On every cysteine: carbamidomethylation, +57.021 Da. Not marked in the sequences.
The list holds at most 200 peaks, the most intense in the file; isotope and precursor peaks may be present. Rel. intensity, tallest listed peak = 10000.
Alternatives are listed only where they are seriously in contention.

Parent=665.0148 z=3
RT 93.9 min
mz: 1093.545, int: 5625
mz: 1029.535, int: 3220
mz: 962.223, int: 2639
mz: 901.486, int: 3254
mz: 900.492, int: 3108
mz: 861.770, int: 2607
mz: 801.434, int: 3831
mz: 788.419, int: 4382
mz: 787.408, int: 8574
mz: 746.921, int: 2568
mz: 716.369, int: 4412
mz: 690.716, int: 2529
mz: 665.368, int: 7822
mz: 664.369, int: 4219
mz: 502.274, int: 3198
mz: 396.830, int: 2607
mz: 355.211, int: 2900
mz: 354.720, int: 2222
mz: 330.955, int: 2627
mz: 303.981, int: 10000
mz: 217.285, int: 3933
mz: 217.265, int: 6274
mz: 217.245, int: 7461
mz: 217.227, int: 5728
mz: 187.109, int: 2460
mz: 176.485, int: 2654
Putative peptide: TKEDILTYEIADVFHAK
Reliability: 0.90
Elemental formula: C91H141N21O29
Precursor mass error: +1.1 ppm
Backbone bonds with an ion: 7 of 16
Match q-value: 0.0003
Source protein: Sorting and assembly machinery component 50 homolog A (samm50a, Q803G5)
Taxon: Danio rerio
Precursor neutral mass: 1992.023 Da
Fragment annotation:
* 355.211 = y3
* 502.274 = y4
* 716.369 = y6
* 787.408 = y7
* 801.434 = b7
* 900.492 = y8
* 1029.535 = y9
* 1093.545 = b9

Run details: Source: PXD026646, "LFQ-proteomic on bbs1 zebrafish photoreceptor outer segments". The sample was taken from Danio rerio. The sample: material: photoreceptor outer segments (retina); genotype: bbs1 knockout; time: adult, 5 months; extract: sucrose gradient enriched outer segments. Proteins were proteolysed with trypsin. Instrument used: Q Exactive HF. Fragmentation used: HCD.